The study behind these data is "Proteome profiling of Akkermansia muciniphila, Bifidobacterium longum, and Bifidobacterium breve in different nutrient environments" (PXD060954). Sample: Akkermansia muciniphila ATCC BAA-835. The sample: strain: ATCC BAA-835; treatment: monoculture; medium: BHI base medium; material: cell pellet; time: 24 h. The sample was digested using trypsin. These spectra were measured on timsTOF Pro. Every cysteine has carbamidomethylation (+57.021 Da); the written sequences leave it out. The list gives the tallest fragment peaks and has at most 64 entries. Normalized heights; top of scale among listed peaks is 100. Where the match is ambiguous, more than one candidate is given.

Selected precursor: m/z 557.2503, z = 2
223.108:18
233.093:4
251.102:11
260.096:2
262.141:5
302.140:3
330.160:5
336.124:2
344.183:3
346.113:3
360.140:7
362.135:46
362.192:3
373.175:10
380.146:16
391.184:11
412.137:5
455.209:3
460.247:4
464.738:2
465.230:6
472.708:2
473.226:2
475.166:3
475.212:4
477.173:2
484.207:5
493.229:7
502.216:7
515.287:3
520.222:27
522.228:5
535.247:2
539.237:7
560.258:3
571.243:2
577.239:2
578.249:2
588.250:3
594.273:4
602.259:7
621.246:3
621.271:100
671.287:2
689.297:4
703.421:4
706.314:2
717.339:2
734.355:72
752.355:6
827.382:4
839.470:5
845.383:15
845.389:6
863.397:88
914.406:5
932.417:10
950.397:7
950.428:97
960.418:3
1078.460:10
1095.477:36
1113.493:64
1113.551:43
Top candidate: YSELTEEDK [confident]
Calculated mass: 1112.4873 Da
Mass error: -1.2 ppm
Matched intensity: 73%
Cleavages seen: 7 of 8
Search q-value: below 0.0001
Source protein: Chaperone protein DnaK (dnaK, B2UKV6)
Observed mass: 1112.486 Da
Stretches of unproven order: D8-K9
Interpreted peaks:
262.141 → y2
391.184 → y3
520.222 → y4
621.271 → y5
734.355 → y6
863.397 → y7
950.428 → y8
251.102 → b2
380.146 → b3
493.229 → b4
594.273 → b5
373.175 → y3-H2O
502.216 → y4-H2O
845.389 → y7-H2O
932.417 → y8-H2O
233.093 → b2-H2O
362.135 → b3-H2O
475.212 → b4-H2O
223.108 → a2
465.230 → a4
1113.493 → parent
344.183 → ELT internal
360.140 → TEE internal
473.226 → ELTE internal
475.166 → TEED internal